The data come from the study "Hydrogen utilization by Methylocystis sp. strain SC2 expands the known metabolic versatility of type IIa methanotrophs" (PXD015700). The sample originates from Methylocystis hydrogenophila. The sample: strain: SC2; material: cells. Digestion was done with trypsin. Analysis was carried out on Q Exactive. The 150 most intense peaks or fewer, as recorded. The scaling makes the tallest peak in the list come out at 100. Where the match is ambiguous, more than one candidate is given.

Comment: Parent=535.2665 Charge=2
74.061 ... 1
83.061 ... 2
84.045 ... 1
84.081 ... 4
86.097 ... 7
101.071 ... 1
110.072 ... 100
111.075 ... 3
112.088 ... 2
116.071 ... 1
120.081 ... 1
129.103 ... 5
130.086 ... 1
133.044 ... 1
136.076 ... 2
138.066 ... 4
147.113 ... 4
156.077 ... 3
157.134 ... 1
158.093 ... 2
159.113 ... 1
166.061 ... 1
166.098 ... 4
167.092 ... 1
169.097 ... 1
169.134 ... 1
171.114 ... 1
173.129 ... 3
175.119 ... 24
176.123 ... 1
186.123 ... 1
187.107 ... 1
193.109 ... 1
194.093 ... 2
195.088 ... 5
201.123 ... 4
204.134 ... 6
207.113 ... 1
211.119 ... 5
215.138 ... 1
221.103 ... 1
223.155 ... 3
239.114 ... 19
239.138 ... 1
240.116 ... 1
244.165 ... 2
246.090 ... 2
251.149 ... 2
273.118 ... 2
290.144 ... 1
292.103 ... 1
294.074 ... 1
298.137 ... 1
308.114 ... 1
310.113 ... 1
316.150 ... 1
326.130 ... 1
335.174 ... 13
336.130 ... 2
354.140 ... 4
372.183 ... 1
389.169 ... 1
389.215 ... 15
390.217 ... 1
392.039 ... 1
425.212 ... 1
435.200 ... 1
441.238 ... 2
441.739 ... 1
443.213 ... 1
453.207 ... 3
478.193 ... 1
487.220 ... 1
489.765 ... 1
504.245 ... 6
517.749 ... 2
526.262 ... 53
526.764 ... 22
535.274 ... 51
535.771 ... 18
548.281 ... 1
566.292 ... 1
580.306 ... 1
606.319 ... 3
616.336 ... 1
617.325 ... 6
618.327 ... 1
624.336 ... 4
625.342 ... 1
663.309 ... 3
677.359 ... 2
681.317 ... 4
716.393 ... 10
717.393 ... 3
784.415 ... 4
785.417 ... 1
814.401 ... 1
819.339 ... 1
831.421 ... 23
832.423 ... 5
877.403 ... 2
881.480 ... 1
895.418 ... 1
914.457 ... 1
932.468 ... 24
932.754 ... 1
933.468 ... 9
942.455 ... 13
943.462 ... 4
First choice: HTDVIDVDR
Match confidence: 99%
PTMs: none | Calculated monoisotopic mass: 1068.5200 Da | Error: -1.4 ppm | Share of listed intensity explained: 65% | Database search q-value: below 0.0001 | Precursor neutral mass: 1068.518 Da
Matched peaks: 110.072: immonium H, 526.262: precursor-H2O++, 932.468: y8, 175.119: y1, 831.421: y7, 526.764: precursor-H2O++ isotope, 239.114: b2, 389.215: y3, 716.393: y6, 933.468: y8 isotope, 86.097: immonium L/I, 504.245: y4, 617.325: y5, 832.423: y7 isotope, 211.119: a2, 354.140: b3, 681.317: b6, 111.075: immonium H isotope, 663.309: b6-H2O, 453.207: b4, 717.393: y6 isotope, 336.130: b3-H2O, 877.403: b8-H2O, 158.093: y1-NH3, 112.088: immonium R-NH3, 273.118: y2-NH3, 221.103: b2-H2O, 895.418: b8, 390.217: y3 isotope, 618.327: y5 isotope, 914.457: y8-H2O, 298.137: internal-TDV-H2O, 290.144: y2, 814.401: y7-NH3, 566.292: b5, 372.183: y3-NH3, 74.061: immonium T, 548.281: b5-H2O, 240.116: b2 isotope, 425.212: a4, 435.200: b4-H2O, 316.150: internal-TDV, 443.213: internal-DVID, 176.123: y1 isotope